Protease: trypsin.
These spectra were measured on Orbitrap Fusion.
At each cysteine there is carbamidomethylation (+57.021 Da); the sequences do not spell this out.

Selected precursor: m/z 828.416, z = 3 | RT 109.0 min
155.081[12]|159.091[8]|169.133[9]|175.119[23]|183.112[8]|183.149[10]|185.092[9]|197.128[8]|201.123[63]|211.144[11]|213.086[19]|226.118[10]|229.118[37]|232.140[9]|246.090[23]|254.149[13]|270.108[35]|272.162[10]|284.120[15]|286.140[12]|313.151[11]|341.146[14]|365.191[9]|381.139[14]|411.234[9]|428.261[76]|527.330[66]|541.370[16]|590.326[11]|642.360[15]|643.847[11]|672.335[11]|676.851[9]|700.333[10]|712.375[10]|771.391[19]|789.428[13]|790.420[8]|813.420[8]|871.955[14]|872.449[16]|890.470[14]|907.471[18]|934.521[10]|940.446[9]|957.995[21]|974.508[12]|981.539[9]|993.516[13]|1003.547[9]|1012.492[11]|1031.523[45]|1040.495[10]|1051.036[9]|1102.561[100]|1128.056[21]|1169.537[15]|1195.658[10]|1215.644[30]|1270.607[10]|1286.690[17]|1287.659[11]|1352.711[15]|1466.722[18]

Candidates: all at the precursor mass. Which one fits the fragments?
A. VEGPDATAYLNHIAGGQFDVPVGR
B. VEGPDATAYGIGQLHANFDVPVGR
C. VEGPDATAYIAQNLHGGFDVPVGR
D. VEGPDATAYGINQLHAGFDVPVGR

A; VEGPDATAYLNHIAGGQFDVPVGR. Ion types: b and y; matched: 21 for A, 18 for B, 16 for C and 15 for D.

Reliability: secure, 99%
Peak labels: 155.08 is internal-GP, 169.13 is internal-VP-CO, 175.12 is y1, 185.09 is internal-PD-CO, 197.13 is internal-VP, 201.12 is a2, 213.09 is internal-PD, 229.12 is b2, 232.14 is y2, 254.15 is internal-PVG, 270.11 is internal-GPD, 286.14 is b3, 341.15 is internal-GPDA, 365.19 is internal-LNH, 411.23 is y4-NH3, 428.26 is y4, 527.33 is y5, 642.36 is y6, 676.85 is y13(2+), 789.43 is y7, 790.42 is y15(2+), 871.96 is y16(2+), 872.45 is y16(2+) isotope, 907.47 is y17(2+), 958.00 is y18(2+), 974.51 is y9, 993.52 is y19(2+), 1031.52 is y10, 1051.04 is y20(2+), 1102.56 is y11, 1128.06 is y22(2+), 1215.64 is y12, 1352.71 is y13
Likely co-fragmented peptide: RIDGTEVPLLTPWIGKDGTVASR (3+, m/z 827.79): 590.33 is y6, 672.34 is b6, 890.47 is y9, 981.54 is b9, 1003.55 is y10, 1286.69 is y12